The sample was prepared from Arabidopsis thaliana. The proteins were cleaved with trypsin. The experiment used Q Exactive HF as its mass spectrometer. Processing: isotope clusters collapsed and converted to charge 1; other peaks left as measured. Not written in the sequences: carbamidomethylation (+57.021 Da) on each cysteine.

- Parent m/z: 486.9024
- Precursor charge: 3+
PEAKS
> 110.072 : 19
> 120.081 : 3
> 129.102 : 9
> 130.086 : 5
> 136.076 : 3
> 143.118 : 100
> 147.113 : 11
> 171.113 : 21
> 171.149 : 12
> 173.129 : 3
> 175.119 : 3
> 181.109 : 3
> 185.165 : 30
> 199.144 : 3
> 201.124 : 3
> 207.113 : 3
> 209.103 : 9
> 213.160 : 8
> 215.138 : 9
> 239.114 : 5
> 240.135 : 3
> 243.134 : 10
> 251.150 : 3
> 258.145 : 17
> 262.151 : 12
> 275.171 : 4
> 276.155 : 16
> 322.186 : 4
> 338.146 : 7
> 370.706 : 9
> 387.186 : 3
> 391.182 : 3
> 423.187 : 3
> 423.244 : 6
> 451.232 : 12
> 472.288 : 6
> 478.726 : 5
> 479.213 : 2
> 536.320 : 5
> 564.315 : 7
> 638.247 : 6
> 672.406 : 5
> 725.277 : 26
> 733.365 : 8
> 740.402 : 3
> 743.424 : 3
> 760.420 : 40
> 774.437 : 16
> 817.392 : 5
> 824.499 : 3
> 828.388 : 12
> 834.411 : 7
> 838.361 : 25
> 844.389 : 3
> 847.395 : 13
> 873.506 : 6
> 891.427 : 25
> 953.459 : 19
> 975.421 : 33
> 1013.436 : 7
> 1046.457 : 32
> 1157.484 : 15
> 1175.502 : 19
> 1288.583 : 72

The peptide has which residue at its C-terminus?
Lysine, symbol K.

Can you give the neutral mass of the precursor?
Result 1457.685 Da; calc: (m/z − 1.00728) × 3.

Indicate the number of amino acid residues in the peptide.
13 amino acid residues.

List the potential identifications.
GILEAHLSSCDEK
Probability: 0.99
Not ruled out: nothing close

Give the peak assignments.
H immonium 110.07; y1-H2O 129.10; y1-NH3 130.09; a2 143.12; y1 147.11; b2 171.11; internal LS-CO 173.13; internal AH-CO 181.11; internal LS 201.12; internal AH 209.10; internal LE-CO 215.14; internal LE 243.13; internal HL 251.15; y2-H2O 258.15; y2 276.16; internal AHL 322.19; internal EAH 338.15; y3 391.18; internal LEAH 451.23; y8-H2O++ 479.21; y5 638.25; y6 725.28; y7 838.36; y8 975.42; y9 1046.46; y10-H2O 1157.48; y10 1175.50; y11 1288.58

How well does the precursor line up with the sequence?
The expected m/z is 486.9013, making the error +2.3 ppm.

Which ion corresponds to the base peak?
m/z 143.118 corresponds to a2, i.e. the first 2 residues (GI), charge 1+, minus CO.